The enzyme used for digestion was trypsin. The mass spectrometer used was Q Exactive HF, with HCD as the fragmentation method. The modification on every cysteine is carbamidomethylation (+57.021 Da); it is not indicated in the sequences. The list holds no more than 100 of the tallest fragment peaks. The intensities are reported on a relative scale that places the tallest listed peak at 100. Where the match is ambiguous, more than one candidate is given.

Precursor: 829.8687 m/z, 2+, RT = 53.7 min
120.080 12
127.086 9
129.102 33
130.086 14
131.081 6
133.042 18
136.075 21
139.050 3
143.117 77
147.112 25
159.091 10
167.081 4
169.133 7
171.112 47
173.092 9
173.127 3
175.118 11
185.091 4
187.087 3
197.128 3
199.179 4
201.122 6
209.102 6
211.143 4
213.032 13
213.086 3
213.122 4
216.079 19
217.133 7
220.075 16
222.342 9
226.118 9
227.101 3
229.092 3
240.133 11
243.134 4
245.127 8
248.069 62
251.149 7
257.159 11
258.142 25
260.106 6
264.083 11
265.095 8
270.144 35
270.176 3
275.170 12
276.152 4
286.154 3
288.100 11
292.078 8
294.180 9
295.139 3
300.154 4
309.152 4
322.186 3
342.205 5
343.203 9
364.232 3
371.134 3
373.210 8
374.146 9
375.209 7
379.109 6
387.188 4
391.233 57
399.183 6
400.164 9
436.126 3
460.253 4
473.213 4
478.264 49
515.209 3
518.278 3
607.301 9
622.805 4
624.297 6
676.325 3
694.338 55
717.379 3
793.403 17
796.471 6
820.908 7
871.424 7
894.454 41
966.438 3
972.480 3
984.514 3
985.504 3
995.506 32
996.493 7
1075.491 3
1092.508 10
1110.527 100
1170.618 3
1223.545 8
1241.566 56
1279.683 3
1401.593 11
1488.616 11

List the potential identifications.
- GISCMN(deam)TTVSESPFK, probability 0.99

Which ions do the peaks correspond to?
y(1) = 147.112, y(2) = 294.180, y(3) = 391.233, y(4) = 478.264, y(5) = 607.301, y(6) = 694.338, y(7) = 793.403, y(8) = 894.454, y(9) = 995.506, y(10) = 1110.527, y(11) = 1241.566, y(12) = 1401.593, y(13) = 1488.616, b(2) = 171.112, b(3) = 258.142, y(1)-H2O = 129.102, y(1)-NH3 = 130.086, y(4)-H2O = 460.253, y(6)-H2O = 676.325, y(10)-H2O = 1092.508, y(11)-H2O = 1223.545, b(3)-H2O = 240.133, b(4)-H2O = 400.164, a(2) = 143.117, int(SP-H2O) = 167.081, int(IS-CO) = 173.127, int(SP) = 185.091, int(IS) = 201.122, int(PF-CO) = 217.133, int(SC-CO) = 220.075, int(PF) = 245.127, int(SC) = 248.069, int(CM-CO) = 264.083, int(CM) = 292.078, int(SCM) = 379.109, immonium F = 120.080, immonium C(cam) = 133.042

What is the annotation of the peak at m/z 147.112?
You are looking at y(1) at m/z 147.112, which corresponds to the last residue (K), charge 1+.

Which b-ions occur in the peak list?
b2 and b3.

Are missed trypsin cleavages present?
Zero.

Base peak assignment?
The ion y(10) gives the peak at m/z 1110.527; it corresponds to the last 10 residues (NTTVSESPFK), charge 1+.